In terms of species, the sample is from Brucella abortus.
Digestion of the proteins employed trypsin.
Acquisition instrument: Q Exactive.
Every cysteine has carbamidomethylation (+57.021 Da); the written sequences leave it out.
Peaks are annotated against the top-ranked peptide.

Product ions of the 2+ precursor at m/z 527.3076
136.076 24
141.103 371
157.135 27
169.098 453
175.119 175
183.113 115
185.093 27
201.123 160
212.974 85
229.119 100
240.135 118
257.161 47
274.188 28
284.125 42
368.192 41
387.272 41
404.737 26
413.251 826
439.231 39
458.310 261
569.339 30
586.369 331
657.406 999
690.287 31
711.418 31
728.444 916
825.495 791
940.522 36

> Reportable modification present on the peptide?
No.

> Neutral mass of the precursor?
The neutral mass is 1052.601 Da, from (m/z − 1.00728) × 2.

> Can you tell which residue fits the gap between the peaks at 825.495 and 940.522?
A residue mass of 115.027, that of aspartate (D), matches the observed gap of 115.027.

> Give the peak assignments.
175.119 → y1
274.188 → y2
387.272 → y3
458.310 → y4
586.369 → y5
657.406 → y6
728.444 → y7
825.495 → y8
413.251 → y8²⁺
940.522 → y9
229.119 → b2
257.161 → y2-NH3
569.339 → y5-NH3
711.418 → y7-NH3
404.737 → y8-NH3²⁺
201.123 → a2
141.103 → internal PA-CO
169.098 → internal PA
240.135 → internal PAA
284.125 → internal DPA
368.192 → internal PAAQ
439.231 → internal PAAQA

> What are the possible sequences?
LDPAAQALVR (prob. 0.99)

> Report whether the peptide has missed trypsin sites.
None present.

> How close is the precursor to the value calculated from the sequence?
That is an error of +2.7 ppm, since the calculated m/z is 527.3062.

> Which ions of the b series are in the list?
b2.